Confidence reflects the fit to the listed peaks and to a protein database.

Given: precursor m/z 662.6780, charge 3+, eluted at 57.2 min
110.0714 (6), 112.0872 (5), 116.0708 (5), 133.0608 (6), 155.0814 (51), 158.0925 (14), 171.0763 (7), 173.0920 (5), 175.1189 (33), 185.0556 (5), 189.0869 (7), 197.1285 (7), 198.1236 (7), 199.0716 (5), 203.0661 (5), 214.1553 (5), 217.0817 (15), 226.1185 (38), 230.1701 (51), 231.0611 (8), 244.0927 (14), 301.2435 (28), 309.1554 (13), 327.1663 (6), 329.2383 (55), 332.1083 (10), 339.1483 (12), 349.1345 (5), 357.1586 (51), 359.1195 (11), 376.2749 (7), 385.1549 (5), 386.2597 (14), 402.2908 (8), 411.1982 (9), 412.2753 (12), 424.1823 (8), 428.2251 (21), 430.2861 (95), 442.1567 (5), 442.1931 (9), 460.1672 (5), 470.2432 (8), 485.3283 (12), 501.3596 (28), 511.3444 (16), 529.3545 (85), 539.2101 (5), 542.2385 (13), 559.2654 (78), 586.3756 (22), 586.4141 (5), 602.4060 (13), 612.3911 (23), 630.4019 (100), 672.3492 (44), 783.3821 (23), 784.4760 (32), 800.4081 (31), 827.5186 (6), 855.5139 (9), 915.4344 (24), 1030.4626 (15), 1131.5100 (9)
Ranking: {"[TMT6plex]-VTVTPGATDDQIMD[Dehydrated]GVR": "85%", "other": "15%"}
Molecular formula: C81[13C]4H141N22[15N]O29S | Monoisotopic mass: 1985.0091 Da | Error: +1.6 ppm | Intensity explained: 83% | Observed mass: 1985.012 Da
Interpreted peaks:
112.0872: Imm-R-NH3
155.0814: int. PG
158.0925: y1-NH3
173.0920: int. AT
175.1189: y1
189.0869: int. TD-CO
199.0716: int. TD-H2O
203.0661: int. DD-CO
217.0817: int. TD
226.1185: int. PGA
230.1701: whole tag
231.0611: int. DD
244.0927: int. DQ
301.2435: a1
327.1663: int. TPGA
329.2383: b1
332.1083: int. TDD
359.1195: int. DDQ
385.1549: int. MD[Dehydrated]GV
402.2908: a2
411.1982: y4-NH3
412.2753: b2-H2O
428.2251: y4
430.2861: b2
442.1931: int. PGATD
460.1672: int. TDDQ
501.3596: a3
511.3444: b3-H2O
529.3545: b3
542.2385: y5-NH3
559.2654: y5
602.4060: a4
612.3911: b4-H2O
630.4019: b4
672.3492: y6
783.3821: y7-NH3
784.4760: b6
800.4081: y7
827.5186: a7
855.5139: b7
915.4344: y8
1030.4626: y9
1131.5100: y10

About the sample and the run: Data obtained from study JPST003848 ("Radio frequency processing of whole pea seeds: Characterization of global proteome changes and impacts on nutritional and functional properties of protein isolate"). The sample was prepared from Lathyrus oleraceus subsp. oleraceus. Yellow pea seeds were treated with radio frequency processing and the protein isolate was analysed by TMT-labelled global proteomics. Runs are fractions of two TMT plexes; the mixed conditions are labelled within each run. Sample details: material: seed protein isolate. The proteins were cleaved with trypsin. The instrument was Q Exactive, and the fragmentation method was HCD.